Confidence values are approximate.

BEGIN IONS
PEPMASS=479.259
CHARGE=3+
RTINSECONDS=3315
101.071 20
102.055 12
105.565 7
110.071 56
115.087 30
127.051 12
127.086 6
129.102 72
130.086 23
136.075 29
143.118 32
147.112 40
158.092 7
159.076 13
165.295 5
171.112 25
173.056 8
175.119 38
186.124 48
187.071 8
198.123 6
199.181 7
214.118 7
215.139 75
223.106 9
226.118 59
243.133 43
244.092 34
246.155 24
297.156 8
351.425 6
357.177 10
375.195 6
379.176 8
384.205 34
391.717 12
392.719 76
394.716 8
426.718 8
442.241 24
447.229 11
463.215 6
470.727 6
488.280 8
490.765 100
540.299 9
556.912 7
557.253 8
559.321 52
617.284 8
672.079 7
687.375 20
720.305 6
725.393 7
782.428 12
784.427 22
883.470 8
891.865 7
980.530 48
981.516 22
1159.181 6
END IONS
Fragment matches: Imm-E = 102.06, y1-H2O = 129.10, y1-NH3 = 130.09, y1 = 147.11, a2 = 215.14, b2 = 243.13, b3 = 357.18, y7²⁺ = 391.72, y8²⁺ = 442.24, y9²⁺ = 490.77, y10²⁺ = 540.30, y6 = 725.39, y7 = 782.43, y8 = 883.47, y9 = 980.53
Suggested sequence: IENVPTGPNNRPK
Confidence: very strong
Other candidates: none in contention
Formula: C61H102N20O20 | Monoisotopic mass: 1434.7579 Da | Explained intensity: 37% | Backbone bonds with an ion: 7 of 12 | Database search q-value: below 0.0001 | Protein match: Peptidyl-prolyl cis-trans isomerase (TRIADDRAFT_27270, B3RZX1) | Neutral mass: 1434.755 Da
Likely co-fragmented peptide: GDPQALEAR (2+, m/z 478.74): b2 = 173.06, y1 = 175.12, y2 = 246.16, y3 = 375.20, y4 = 488.28, y5 = 559.32, y6 = 687.38, y7 = 784.43

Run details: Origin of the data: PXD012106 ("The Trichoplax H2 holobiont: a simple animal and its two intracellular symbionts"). This one is from Trichoplax sp. H2. The sample: material: whole animals. The digest was prepared with trypsin. Fragmentation was carried out by HCD, with Q Exactive as the instrument.